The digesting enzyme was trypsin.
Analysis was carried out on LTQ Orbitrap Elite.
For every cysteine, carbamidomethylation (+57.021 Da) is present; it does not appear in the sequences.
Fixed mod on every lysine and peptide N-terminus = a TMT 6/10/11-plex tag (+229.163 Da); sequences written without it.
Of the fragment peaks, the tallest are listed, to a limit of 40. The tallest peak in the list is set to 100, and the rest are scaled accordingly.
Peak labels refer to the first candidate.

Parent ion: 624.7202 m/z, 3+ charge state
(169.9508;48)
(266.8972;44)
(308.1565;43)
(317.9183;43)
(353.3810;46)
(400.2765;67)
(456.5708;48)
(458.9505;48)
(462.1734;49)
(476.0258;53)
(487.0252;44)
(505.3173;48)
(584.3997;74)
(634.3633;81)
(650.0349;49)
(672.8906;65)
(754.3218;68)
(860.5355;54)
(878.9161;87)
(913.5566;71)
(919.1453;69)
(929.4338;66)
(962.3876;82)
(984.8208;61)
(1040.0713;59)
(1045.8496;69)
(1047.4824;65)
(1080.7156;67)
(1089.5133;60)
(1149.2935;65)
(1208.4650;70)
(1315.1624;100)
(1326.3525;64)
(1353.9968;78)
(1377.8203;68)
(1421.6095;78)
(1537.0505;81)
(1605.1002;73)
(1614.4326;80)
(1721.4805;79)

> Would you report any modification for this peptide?
None.

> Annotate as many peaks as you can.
{"y3": 634.3633, "b4": 584.3997, "b7": 913.5566, "b2": 400.2765, "y5": 860.5355, "y2": 505.3173}

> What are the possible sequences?
  VAIASLEVLLEEK [very strong]

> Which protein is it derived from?
Ornithine aminotransferase (MGAL_10B065576, A0A8B6GMH2), residues 326 to 338 (not unique: other genes encoding it, 2).

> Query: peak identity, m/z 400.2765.
The ion observed at m/z 400.2765 is b2. It represents the first 2 residues (VA), charge 1+.